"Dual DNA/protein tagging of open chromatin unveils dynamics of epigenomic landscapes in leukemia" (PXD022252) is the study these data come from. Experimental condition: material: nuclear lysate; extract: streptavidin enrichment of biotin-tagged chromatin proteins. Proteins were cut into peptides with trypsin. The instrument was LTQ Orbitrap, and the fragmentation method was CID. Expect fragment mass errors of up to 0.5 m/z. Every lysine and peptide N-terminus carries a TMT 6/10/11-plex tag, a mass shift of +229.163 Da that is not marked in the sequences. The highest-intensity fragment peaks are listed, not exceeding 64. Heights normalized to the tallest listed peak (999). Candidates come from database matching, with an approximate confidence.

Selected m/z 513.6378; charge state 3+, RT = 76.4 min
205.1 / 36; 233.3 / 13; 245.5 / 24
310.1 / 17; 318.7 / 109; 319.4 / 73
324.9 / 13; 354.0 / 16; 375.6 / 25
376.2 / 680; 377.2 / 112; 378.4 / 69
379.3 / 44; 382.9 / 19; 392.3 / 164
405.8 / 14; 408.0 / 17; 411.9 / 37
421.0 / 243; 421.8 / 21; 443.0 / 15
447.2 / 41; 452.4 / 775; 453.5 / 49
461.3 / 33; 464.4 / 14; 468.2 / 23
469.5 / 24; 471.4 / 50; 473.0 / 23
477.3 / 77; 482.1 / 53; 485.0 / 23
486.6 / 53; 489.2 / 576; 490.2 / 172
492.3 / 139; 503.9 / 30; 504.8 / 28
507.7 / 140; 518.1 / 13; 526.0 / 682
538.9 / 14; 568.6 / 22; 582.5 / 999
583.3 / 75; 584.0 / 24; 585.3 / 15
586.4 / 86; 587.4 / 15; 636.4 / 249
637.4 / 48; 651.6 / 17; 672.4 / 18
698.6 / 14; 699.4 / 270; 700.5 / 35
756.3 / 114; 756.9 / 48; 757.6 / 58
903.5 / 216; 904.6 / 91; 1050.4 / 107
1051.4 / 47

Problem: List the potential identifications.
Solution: ADGLLGM(ox)FLK, 99%

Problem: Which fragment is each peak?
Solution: y(3)(2+) at 318.7, y(1) at 376.2, y(1) 13C at 377.2, y(4)(2+) at 392.3, y(5)(2+) at 421.0, b(7)(2+) at 452.4, y(2)-H2O at 471.4, y(6)(2+) at 477.3, y(2) at 489.2, y(2) 13C at 490.2, parent-H2O(3+) at 507.7, b(8)(2+) at 526.0, b(9)(2+) at 582.5, b(4) at 586.4, b(4) 13C at 587.4, y(3) at 636.4, y(3) 13C at 637.4, b(5) at 699.4, b(5) 13C at 700.5, b(7) at 903.5, b(7) 13C at 904.6, b(8) at 1050.4, b(8) 13C at 1051.4

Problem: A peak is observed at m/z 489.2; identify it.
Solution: At m/z 489.2: y(2), corresponding to the last 2 residues (LK), charge 1+.

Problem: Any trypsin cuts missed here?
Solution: Zero missed sites.

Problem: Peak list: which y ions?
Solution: y1, y2, y3, y4, y5 and y6.